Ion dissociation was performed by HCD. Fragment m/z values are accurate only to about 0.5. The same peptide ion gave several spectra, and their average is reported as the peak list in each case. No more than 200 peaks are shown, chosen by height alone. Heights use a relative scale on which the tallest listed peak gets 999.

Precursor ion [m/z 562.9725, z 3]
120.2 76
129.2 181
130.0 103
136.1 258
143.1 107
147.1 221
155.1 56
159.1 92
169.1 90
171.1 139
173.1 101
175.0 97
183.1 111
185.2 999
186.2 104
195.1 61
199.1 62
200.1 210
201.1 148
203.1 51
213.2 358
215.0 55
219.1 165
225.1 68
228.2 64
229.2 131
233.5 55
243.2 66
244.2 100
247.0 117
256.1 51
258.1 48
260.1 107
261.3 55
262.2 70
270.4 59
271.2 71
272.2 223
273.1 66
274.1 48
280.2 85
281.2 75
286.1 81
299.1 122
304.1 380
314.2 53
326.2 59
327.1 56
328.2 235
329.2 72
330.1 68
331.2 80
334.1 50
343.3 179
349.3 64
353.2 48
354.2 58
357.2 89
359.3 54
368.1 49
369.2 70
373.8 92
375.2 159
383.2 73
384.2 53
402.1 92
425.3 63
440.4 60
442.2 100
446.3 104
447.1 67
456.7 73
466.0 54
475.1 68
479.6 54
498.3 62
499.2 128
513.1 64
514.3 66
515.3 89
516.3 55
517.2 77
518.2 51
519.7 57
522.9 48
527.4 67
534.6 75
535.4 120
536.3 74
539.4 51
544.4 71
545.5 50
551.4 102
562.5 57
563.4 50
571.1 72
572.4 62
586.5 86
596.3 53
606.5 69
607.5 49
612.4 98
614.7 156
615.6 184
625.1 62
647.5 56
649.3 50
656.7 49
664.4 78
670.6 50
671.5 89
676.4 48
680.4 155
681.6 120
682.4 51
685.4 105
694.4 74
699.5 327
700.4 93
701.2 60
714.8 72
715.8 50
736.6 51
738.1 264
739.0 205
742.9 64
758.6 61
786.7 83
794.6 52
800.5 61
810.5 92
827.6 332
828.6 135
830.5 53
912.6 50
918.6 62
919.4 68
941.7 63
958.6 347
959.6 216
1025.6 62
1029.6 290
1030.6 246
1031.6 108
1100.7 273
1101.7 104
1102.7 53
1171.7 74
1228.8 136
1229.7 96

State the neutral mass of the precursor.
The expression (m/z − 1.00728) × 3 evaluates to 1685.896 Da.

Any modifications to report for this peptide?
Nope.

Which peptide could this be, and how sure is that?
{"VLDMGAAAMQSLRPVK": "99%"}

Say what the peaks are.
129.2 [y1-H2O], 147.1 [y1], 185.2 [a2], 213.2 [b2], 228.2 [y2-H2O], 229.2 [y2-NH3], 326.2 [y3-NH3], 328.2 [b3], 343.3 [y3], 498.3 [b5-H2O], 515.3 [y9++], 586.5 [y11++], 612.4 [y5], 671.5 [y13-H2O++], 680.4 [y13++], 699.5 [y6], 700.4 [y6 13C], 738.1 [y14++], 827.6 [y7], 828.6 [y7 13C], 958.6 [y8], 959.6 [y8 13C], 1029.6 [y9], 1100.7 [y10], 1101.7 [y10 13C], 1171.7 [y11], 1228.8 [y12], 1229.7 [y12 13C]

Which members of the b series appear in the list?
b2 and b3.

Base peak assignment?
m/z 185.2: a2, the first 2 residues (VL), charge 1+, minus CO.

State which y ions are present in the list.
y1, y3, y5, y6, y7, y8, y9, y10, y11, y12, y13 and y14.

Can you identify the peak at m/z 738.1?
m/z 738.1 is labelled y14++, which refers to the last 14 residues (DMGAAAMQSLRPVK), charge 2+.